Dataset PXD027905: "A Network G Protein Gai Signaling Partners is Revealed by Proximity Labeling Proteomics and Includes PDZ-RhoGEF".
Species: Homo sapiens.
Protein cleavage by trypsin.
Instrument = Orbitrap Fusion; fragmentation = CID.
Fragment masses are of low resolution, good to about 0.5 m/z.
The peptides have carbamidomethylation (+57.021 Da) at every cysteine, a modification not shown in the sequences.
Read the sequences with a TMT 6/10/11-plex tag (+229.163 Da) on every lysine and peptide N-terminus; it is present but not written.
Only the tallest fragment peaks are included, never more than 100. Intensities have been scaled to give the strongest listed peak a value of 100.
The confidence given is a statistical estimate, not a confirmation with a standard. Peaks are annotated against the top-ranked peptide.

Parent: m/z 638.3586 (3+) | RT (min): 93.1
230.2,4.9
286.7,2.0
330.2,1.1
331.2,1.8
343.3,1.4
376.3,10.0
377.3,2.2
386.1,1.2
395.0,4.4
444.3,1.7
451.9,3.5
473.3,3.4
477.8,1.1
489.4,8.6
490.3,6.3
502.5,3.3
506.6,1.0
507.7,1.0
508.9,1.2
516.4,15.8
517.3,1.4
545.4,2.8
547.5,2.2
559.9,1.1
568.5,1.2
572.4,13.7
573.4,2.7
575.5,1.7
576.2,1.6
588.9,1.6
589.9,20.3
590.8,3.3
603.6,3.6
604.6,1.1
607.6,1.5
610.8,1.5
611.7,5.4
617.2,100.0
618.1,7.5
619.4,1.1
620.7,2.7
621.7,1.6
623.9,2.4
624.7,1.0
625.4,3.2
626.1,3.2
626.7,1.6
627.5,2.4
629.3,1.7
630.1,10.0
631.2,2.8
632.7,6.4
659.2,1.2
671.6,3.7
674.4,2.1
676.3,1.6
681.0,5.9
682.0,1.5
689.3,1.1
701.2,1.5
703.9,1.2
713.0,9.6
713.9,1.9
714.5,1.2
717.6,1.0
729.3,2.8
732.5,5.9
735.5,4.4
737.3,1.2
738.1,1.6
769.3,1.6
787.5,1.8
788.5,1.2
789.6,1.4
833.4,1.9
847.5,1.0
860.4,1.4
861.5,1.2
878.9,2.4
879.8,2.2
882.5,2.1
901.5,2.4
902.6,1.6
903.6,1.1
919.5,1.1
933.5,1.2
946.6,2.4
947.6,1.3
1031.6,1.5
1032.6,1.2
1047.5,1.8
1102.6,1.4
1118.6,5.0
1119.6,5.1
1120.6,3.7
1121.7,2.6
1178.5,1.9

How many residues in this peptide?
It has 12 residues.

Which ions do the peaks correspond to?
y1+ (376.3), y2+ (489.4), y4+ (735.5), y5+ (882.5), b6++ (451.9), b7++ (516.4), b8++ (589.9), b10++ (713.0), y1+ 13C (377.3)

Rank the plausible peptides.
RTTAENEFVM(+15.99)LK (confidence 99%)

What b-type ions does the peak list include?
b6, b7, b8 and b10.

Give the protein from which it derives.
Keratin, type II cytoskeletal 5 (KRT5, P13647), residues 265 to 276.